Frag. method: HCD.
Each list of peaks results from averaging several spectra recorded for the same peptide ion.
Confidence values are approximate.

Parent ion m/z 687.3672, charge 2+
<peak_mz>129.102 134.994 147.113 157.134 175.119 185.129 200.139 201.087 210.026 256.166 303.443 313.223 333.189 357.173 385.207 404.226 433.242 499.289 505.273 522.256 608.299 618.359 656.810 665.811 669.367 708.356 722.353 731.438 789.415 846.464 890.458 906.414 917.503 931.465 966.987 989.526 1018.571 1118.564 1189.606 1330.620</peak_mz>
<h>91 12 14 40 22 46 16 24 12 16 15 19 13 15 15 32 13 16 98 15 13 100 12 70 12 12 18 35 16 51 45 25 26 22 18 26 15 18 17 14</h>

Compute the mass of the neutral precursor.
The calculation (m/z − 1.00728) × 2 returns 1372.720 Da.

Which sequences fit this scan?
ALAEVTDQINTAK
Estimated confidence: 0.99

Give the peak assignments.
{"y1": 147.11, "y4": 433.24, "y7": 789.42, "y8": 890.46, "y9": 989.53, "y10": 1118.56, "y11": 1189.61, "b2": 185.13, "b3": 256.17, "b4": 385.21, "y1-H2O": 129.10, "y2-H2O": 200.14, "a2": 157.13, "internal DQI": 357.17}